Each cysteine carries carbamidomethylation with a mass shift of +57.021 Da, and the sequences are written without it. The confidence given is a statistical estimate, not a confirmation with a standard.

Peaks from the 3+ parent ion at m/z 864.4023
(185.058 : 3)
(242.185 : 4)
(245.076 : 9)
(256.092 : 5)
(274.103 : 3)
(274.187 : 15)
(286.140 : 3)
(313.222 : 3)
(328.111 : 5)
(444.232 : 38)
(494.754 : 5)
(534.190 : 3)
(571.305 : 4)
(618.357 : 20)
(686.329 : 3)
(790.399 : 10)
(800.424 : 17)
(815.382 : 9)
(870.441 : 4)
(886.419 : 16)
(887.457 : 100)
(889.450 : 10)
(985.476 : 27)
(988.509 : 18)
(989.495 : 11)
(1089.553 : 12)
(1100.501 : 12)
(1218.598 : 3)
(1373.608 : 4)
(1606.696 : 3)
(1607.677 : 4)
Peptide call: KLAEEDEAVDGTDETTPGDSKEVR, 99%
Modifications: none; Formula: C105H171N29O47; Calculated mass: 2590.1882 Da; Precursor mass error: -1.2 ppm; Share of listed intensity explained: 86%; Bond coverage: 15 of 23; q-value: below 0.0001; Order not fixed by the main ion series: K1-L2, G11-D13, G18-D19, S20-E22, V23-R24
Assigned peaks:
| m/z | ion |
|---|---|
| 274.187 | y2 |
| 618.357 | y5 |
| 790.399 | y7 |
| 887.457 | y8 |
| 444.232 | y8 2+ |
| 988.509 | y9 |
| 494.754 | y9 2+ |
| 1089.553 | y10 |
| 1218.598 | y11 |
| 1606.696 | y15 |
| 242.185 | b2 |
| 313.222 | b3 |
| 571.305 | b5 |
| 686.329 | b6 |
| 815.382 | b7 |
| 886.419 | b8 |
| 985.476 | b9 |
| 1100.501 | b10 |
| 1373.608 | b13 |
| 870.441 | y8-NH3 |
| 245.076 | ED internal |
| 256.092 | DGT-H2O internal |
| 274.103 | DGT internal |
| 286.140 | AVD internal |

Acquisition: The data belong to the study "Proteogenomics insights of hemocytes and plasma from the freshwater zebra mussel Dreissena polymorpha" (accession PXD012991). The sample is from Dreissena polymorpha. Protease used: trypsin. Acquisition was done on Q Exactive.